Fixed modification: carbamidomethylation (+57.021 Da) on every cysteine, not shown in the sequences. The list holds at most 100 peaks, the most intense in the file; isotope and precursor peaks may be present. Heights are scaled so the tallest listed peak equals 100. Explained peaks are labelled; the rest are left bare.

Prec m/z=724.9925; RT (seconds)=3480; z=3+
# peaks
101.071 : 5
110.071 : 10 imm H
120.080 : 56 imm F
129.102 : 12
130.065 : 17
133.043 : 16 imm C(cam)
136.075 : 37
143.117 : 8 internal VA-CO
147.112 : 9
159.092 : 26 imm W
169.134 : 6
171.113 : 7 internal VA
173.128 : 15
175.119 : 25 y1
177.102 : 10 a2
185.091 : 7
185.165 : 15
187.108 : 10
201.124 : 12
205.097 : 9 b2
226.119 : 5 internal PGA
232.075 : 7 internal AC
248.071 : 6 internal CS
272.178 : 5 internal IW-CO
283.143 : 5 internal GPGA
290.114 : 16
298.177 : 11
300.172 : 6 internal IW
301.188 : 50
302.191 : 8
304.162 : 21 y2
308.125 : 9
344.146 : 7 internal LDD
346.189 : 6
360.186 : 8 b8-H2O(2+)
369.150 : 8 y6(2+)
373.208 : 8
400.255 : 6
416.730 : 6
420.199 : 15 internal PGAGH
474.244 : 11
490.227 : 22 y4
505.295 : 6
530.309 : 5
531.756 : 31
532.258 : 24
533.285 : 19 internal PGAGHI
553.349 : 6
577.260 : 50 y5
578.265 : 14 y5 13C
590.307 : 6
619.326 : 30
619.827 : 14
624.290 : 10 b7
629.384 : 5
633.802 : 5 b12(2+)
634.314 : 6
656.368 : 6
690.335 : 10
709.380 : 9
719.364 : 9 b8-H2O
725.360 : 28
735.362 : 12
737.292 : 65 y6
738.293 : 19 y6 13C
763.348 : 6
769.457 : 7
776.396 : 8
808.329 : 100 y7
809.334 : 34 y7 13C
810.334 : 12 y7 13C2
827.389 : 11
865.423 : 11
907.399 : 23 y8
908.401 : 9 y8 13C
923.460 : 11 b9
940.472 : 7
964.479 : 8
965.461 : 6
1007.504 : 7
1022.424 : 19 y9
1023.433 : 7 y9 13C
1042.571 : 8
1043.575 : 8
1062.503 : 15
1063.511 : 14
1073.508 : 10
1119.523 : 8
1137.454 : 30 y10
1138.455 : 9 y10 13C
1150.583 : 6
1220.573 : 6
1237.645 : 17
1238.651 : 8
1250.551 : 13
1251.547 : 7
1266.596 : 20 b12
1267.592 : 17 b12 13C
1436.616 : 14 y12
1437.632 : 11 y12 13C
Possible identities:
  FGPGAGHIWLDDVACSGEER (90%)
PTMs: only the fixed ones; Formula: C94H137N27O31S; Monoisotopic mass: 2171.9695 Da; Precursor error: -6.3 ppm; Intensity explained: 54%; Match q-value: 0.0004; Source protein: CD5 antigen-like (CD5L, A0A6J2ER94); Location: 303-322; Order not fixed by the main ion series: F1-G2, P3-H7, G17-E18

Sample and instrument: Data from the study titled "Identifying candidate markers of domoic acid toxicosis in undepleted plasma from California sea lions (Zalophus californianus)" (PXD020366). Sample species: Zalophus californianus. The sample: material: plasma, undepleted. The sample was digested using trypsin. Spectra were acquired on Orbitrap Fusion Lumos.